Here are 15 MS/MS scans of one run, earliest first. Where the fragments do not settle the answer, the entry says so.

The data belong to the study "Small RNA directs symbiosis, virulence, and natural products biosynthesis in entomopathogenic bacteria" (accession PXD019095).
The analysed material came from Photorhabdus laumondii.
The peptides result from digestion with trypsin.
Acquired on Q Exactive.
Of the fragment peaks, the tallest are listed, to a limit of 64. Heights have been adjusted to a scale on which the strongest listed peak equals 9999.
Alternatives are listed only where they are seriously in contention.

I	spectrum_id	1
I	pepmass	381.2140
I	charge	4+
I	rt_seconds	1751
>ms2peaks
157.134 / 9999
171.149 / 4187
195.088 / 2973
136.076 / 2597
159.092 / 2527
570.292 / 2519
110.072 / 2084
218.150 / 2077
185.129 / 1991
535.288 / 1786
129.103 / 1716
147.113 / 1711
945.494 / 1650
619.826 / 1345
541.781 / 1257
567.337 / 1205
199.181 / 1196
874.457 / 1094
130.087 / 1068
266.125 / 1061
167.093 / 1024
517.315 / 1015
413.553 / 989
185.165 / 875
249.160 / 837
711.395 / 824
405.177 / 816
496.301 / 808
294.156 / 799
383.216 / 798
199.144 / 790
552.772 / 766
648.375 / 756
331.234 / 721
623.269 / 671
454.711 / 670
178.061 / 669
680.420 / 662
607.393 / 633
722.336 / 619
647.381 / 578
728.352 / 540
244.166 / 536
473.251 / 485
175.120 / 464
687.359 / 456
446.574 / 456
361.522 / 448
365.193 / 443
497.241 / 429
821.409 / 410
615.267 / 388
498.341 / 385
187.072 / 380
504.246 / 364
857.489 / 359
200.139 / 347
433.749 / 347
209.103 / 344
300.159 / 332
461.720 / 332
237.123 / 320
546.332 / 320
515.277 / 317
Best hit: AIVVGHAYGHWIAK
Probability correct: 99%
Modifications: none
Cleavages seen: 11 of 13
Measured neutral mass: 1520.827 Da
Explained peaks: H immonium 110.07 | y1-H2O 129.10 | y1-NH3 130.09 | Y immonium 136.08 | y1 147.11 | a2 157.13 | W immonium 159.09 | GH-CO internal 167.09 | VV-CO internal 171.15 | b2 185.13 | GH internal 195.09 | VV internal 199.14 | y2-H2O 200.14 | HA internal 209.10 | y2 218.15 | GHA internal 266.13 | VGH internal 294.16 | y3 331.23 | y9^3 361.52 | VGHA internal 365.19 | y11^3 413.55 | y12^3 446.57 | y8^2 473.25 | y4 517.32 | y9^2 541.78 | y10^2 570.29 | y11^2 619.83 | y6 711.40 | y7 874.46 | y8 945.49

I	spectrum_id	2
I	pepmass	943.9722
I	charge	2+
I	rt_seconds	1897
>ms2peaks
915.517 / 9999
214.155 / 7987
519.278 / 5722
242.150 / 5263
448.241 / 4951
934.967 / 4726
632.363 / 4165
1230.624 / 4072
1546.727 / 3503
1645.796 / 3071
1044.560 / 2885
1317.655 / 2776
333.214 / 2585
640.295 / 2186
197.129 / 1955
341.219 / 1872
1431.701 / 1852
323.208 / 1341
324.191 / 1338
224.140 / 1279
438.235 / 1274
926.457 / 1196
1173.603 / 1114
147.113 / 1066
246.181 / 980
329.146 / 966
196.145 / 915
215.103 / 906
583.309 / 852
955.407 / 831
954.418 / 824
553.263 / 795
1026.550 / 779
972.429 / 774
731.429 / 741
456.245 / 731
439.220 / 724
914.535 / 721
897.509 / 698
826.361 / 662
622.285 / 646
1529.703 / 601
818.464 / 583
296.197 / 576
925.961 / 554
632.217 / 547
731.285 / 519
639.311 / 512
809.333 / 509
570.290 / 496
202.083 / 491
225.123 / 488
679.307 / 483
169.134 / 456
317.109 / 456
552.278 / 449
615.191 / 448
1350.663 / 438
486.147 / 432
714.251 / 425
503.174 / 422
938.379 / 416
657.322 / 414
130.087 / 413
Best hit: not identified
Measured neutral mass: 1885.930 Da

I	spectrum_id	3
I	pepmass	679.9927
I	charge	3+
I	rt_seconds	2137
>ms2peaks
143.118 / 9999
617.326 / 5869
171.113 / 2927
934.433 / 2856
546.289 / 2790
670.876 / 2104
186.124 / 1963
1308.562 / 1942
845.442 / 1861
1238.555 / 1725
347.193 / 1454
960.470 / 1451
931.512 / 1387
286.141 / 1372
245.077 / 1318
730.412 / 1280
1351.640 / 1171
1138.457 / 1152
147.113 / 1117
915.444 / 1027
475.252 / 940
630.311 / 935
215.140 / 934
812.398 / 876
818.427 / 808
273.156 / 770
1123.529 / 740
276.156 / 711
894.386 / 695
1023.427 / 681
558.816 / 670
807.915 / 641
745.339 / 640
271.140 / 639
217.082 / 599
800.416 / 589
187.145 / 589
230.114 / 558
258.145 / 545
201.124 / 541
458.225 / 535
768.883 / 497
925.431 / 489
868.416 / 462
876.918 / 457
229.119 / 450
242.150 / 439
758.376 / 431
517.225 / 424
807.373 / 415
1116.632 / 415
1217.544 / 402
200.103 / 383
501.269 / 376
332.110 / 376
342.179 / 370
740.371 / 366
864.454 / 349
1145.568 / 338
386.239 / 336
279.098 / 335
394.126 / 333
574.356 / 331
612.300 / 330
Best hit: not identified
Measured neutral mass: 2036.956 Da

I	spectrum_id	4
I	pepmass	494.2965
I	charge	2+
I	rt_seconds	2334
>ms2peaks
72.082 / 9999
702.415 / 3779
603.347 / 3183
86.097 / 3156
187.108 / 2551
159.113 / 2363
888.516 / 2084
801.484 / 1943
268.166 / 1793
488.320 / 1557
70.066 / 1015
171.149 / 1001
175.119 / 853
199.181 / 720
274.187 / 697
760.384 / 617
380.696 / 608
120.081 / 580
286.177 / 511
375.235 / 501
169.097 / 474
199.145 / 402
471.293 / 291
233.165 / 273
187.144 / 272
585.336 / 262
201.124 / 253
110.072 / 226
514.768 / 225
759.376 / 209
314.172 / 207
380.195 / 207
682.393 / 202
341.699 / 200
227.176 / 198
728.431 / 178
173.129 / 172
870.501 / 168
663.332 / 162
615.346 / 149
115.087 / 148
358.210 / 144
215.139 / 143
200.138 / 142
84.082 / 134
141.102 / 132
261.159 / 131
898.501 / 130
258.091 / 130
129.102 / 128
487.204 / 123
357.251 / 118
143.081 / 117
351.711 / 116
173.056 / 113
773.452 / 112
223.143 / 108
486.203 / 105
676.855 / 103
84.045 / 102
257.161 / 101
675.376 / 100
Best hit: DAVSLNKLK
Probability correct: 60%
Could also be: anything else, 40%
Measured neutral mass: 986.578 Da
Explained peaks: V immonium 72.08 | K-NH3 immonium 84.08 | L/I immonium 86.10 | y1-H2O 129.10

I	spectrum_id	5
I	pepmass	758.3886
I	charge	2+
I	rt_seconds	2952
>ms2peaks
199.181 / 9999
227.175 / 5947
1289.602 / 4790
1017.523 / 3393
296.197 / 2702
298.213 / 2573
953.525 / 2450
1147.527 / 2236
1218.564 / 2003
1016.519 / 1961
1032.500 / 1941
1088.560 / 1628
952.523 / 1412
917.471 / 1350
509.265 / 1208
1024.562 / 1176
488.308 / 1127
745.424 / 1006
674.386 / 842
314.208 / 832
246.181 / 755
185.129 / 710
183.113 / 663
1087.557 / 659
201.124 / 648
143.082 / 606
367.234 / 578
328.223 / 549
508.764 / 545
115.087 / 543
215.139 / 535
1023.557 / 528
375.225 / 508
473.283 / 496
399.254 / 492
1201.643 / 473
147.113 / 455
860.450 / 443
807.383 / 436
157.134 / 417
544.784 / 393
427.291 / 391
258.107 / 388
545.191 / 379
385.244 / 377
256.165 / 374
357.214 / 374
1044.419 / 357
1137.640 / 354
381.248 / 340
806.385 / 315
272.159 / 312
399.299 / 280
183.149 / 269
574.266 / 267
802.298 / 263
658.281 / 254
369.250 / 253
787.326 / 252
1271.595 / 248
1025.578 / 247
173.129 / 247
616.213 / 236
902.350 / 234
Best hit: no peptide assigned
Measured neutral mass: 1514.763 Da
Several fragments fit a peptide of similar m/z: IIAADNGDAWLEVK (2+, m/z 757.90): y1 147.11 | b2 227.18 | y2 246.18 | b3 298.21 | b4 369.25 | y3 375.23 | y4 488.31 | y5 674.39 | y6 745.42 | y7 860.45 | y8 917.47

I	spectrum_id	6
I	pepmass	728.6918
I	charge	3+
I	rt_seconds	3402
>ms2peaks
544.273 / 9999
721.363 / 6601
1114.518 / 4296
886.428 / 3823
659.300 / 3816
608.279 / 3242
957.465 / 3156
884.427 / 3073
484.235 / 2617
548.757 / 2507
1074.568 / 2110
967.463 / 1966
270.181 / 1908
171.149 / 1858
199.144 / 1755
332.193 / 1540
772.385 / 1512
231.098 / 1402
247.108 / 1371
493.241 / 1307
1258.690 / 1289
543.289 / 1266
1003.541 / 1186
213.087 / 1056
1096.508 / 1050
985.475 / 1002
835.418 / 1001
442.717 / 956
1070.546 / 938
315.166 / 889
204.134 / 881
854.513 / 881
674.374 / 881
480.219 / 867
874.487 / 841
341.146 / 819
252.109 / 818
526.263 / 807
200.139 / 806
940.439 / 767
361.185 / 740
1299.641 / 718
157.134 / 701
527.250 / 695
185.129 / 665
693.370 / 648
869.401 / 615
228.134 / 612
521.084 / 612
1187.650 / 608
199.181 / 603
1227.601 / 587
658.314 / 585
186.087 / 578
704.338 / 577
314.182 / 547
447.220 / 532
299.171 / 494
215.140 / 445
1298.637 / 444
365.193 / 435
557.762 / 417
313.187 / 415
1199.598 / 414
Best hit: unidentified
Measured neutral mass: 2183.054 Da

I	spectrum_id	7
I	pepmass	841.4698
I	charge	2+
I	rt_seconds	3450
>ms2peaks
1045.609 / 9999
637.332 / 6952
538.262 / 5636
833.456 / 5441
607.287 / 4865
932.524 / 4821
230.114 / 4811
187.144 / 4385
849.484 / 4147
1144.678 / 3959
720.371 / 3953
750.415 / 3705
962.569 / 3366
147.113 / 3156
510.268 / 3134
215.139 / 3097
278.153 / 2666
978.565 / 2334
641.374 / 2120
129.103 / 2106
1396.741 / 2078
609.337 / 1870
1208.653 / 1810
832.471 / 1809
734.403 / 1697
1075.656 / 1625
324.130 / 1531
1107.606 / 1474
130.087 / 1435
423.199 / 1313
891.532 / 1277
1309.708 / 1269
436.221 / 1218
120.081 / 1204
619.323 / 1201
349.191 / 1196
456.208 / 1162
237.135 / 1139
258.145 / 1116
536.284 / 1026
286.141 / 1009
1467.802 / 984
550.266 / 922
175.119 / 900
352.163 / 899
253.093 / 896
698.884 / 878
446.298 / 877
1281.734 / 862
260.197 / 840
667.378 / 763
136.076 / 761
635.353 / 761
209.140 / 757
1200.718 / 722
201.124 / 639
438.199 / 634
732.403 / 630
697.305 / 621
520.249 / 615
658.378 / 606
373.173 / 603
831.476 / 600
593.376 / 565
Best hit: TIADHVLVIIGNSAMK
Probability correct: 99%
Modifications: none
Cleavages seen: 14 of 15
Measured neutral mass: 1680.925 Da
Explained peaks: y1-H2O 129.10 | y1-NH3 130.09 | y1 147.11 | a2 187.14 | HV-CO internal 209.14 | b2 215.14 | HV internal 237.14 | DH internal 253.09 | y2 278.15 | ADH internal 324.13 | y3 349.19 | DHV internal 352.16 | ADHV internal 423.20 | y4 436.22 | a5 510.27 | b5-H2O 520.25 | b5 538.26 | y5 550.27 | y6 607.29 | a6 609.34 | b6-H2O 619.32 | b6 637.33 | y12^2 641.37 | b13-H2O^2 658.38 | b13^2 667.38 | y13^2 698.88 | y7 720.37 | b7-H2O 732.40 | y14^2 734.40 | b7 750.42 | b8-H2O 831.48 | prec-H2O^2 832.47 | y8 833.46 | b8 849.48 | y9 932.52 | b9 962.57 | y10 1045.61 | b10 1075.66 | y11 1144.68 | y12 1281.73 | y14 1467.80
Probable co-eluting peptide: DGISTTESGLQFSVLK (2+, m/z 841.44): y2 260.20 | b3 286.14 | b4 373.17 | y4 446.30 | y8 891.53 | y9 978.57 | y10 1107.61 | y11 1208.65 | y12 1309.71 | y13 1396.74

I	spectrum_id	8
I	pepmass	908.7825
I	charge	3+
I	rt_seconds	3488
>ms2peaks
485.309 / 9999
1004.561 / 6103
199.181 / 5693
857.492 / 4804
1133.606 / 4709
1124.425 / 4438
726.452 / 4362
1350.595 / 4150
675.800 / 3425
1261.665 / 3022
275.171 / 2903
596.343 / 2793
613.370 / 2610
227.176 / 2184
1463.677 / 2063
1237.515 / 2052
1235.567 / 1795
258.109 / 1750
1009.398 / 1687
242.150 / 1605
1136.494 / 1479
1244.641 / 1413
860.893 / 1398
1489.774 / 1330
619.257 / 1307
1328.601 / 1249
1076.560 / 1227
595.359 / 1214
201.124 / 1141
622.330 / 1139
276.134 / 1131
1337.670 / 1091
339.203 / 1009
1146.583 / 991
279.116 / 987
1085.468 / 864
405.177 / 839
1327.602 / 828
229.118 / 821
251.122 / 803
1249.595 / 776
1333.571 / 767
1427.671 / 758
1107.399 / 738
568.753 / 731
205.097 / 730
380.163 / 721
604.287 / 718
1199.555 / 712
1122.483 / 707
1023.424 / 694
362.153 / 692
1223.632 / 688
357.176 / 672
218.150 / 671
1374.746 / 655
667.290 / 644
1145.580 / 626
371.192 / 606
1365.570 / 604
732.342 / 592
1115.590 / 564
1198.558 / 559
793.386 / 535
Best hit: unassigned
Measured neutral mass: 2723.326 Da

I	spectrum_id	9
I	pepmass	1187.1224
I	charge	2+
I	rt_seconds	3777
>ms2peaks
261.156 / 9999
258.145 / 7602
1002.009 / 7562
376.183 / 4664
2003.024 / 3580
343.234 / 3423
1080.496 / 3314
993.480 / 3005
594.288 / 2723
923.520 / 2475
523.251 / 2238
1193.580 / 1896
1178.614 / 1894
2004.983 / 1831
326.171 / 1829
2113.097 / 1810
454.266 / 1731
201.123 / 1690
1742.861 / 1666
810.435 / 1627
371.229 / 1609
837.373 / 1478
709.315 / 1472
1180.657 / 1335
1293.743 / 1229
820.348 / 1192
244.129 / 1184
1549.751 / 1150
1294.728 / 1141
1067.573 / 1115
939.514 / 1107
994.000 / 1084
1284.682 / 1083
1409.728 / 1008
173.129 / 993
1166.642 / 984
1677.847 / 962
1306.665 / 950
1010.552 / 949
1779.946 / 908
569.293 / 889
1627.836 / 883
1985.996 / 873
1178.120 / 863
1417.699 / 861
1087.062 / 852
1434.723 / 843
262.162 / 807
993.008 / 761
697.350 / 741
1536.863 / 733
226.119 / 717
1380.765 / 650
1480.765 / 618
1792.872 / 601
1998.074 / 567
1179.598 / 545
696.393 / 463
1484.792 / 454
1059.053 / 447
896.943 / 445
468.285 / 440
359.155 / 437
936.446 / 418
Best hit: unknown
Measured neutral mass: 2372.230 Da

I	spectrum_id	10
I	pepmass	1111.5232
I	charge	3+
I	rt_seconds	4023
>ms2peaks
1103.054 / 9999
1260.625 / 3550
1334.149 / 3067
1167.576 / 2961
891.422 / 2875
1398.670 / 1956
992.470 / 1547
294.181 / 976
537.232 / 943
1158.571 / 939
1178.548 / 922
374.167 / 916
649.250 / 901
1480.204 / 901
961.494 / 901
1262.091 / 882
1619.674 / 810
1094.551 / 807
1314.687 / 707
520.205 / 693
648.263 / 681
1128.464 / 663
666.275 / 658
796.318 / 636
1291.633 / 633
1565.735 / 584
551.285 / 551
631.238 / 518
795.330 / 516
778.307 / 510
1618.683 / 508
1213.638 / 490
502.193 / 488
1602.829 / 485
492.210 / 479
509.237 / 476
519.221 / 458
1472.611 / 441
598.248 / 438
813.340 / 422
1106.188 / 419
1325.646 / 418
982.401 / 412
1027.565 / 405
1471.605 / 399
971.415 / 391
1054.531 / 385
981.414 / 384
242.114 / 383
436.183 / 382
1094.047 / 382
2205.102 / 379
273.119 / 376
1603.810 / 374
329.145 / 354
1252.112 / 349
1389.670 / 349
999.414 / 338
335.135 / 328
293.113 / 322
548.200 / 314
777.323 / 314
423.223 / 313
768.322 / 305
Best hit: TTGNYEFWEPGEYRPTILWTPNEQEFK
Probability correct: 99%
Modifications: none
Cleavages seen: 17 of 26
Measured neutral mass: 3331.548 Da
Explained peaks: b3-H2O 242.11 | TGN internal 273.12 | YE internal 293.11 | y2 294.18 | GNY internal 335.14 | b4 374.17 | y3 423.22 | TGNY internal 436.18 | a5 509.24 | b5-H2O 519.22 | b5-NH3 520.21 | b5 537.23 | y4 551.29 | PNEQE internal 598.25 | b6-H2O 648.26 | b6-NH3 649.25 | b6 666.28 | b7-H2O 795.33 | b7-NH3 796.32 | b7 813.34 | y7 891.42 | y15^2 961.49 | a8 971.42 | b8-H2O 981.41 | b8-NH3 982.40 | y8 992.47 | b8 999.41 | y17^2 1054.53 | y18-H2O^2 1094.05 | y18-NH3^2 1094.55 | y18^2 1103.05 | b9 1128.46 | y19-H2O^2 1158.57 | y19^2 1167.58 | y9 1178.55 | y20-NH3^2 1252.11 | y20^2 1260.63 | y10 1291.63 | y21-NH3^2 1325.65 | y21^2 1334.15 | y22-H2O^2 1389.67 | y22^2 1398.67 | y23^2 1480.20 | y25^2 1565.74 | y13 1602.83 | y13 iso1 1603.81 | y18 2205.10

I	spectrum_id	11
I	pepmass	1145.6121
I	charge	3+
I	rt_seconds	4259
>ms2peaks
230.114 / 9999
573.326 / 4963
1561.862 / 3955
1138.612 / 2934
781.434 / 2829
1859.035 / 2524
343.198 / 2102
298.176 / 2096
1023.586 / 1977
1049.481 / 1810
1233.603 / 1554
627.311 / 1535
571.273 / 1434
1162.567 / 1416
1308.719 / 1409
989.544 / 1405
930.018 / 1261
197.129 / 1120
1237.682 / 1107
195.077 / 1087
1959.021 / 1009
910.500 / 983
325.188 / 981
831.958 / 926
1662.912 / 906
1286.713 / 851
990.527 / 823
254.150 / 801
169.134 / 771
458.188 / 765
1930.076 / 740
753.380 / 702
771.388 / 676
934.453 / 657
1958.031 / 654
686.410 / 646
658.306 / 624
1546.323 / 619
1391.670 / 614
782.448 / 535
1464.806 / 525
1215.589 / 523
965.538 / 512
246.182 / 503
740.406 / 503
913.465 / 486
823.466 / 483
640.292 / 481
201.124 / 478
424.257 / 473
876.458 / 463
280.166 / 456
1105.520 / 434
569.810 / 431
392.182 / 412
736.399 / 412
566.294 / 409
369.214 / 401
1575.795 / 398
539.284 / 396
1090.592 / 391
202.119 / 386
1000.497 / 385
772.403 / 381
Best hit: unknown
Measured neutral mass: 3433.814 Da
Several fragments fit a peptide of similar m/z: TQLPSGSELSLYDIAPVTPGVAVDLSHIPTEVK (3+, m/z 1145.28): b2 230.11 | y2 246.18 | b3 343.20 | y5 573.33 | y6 686.41 | y7 823.47 | y8 910.50 | b9 913.47 | b10 1000.50 | y9 1023.59 | y10 1138.61 | y11 1237.68 | y12 1308.72 | b13 1391.67 | y14 1464.81 | y15 1561.86 | b15 1575.80 | y16 1662.91 | y18 1859.04 | y19 1930.08

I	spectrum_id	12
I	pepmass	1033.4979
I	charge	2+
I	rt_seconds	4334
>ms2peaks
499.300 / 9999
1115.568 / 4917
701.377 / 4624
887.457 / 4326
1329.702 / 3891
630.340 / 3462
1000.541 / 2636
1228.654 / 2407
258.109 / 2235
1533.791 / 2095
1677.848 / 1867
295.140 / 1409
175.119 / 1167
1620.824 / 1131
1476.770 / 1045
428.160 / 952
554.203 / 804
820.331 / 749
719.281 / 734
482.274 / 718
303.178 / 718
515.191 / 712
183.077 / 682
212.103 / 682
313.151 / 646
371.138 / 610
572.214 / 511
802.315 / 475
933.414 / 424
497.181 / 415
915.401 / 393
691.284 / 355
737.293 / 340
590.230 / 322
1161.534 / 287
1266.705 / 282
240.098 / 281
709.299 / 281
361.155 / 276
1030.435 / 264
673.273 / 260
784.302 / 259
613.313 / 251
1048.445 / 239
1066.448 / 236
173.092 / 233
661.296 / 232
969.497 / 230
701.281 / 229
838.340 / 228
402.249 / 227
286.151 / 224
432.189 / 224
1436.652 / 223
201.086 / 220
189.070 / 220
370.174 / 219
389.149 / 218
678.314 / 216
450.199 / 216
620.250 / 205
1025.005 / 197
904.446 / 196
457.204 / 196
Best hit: unassigned
Measured neutral mass: 2064.981 Da

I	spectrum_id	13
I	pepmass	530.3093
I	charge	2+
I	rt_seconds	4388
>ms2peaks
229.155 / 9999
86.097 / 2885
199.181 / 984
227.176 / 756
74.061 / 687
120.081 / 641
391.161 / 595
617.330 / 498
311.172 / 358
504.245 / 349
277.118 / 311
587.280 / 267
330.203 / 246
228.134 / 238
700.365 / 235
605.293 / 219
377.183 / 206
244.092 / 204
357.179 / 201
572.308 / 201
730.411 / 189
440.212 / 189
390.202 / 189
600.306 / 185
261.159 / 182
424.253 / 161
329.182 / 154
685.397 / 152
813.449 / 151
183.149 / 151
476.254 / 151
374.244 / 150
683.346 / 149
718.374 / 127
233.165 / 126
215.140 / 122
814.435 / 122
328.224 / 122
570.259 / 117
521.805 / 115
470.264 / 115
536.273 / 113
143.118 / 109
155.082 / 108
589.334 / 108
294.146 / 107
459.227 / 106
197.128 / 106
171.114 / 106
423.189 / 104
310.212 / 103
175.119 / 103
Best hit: IDILTVTER
Probability correct: 50%
Could also be: LARMVLEAR picked at isotope +1, 10%; anything else, 40%
Another sequence also explains some of the peaks.
Measured neutral mass: 1058.604 Da
Explained peaks for the leading candidate: T immonium 74.06 | L/I immonium 86.10 | y1 175.12 | prec-NH3^2 521.81 | y7-NH3 814.44

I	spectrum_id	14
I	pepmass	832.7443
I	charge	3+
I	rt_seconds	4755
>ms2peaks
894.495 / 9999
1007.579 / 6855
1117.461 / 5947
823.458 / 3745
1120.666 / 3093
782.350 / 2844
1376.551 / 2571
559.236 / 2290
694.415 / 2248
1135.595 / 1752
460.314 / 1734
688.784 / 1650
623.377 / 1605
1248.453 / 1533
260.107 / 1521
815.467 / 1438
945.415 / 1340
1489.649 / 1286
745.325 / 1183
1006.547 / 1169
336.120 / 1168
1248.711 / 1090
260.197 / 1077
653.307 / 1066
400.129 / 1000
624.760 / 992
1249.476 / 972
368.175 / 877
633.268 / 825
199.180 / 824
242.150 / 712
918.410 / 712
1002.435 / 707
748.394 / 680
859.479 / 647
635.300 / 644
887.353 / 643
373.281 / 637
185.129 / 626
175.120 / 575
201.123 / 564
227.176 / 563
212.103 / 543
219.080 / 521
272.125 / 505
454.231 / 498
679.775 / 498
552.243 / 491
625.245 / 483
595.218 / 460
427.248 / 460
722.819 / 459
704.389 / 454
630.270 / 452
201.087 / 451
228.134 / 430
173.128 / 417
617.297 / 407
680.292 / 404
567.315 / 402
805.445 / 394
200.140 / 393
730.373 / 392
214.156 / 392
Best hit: unidentified
Measured neutral mass: 2495.211 Da

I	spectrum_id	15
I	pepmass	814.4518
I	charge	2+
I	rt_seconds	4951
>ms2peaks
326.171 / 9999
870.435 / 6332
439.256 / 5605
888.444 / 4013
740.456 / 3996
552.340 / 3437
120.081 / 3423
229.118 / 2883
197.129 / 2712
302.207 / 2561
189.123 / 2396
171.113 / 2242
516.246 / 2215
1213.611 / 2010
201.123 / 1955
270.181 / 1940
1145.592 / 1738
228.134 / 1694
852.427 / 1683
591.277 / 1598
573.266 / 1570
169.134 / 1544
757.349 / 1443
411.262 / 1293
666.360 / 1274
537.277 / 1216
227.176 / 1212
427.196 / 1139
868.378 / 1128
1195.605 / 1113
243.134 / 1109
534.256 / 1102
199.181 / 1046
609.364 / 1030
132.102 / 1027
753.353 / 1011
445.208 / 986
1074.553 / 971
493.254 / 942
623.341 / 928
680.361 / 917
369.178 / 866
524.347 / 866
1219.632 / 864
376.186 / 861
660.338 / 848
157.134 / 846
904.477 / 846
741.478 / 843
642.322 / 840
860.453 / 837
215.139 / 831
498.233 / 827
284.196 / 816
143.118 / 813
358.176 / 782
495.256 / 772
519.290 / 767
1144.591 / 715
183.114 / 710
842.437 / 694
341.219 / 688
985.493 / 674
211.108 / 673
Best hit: not identified
Measured neutral mass: 1626.889 Da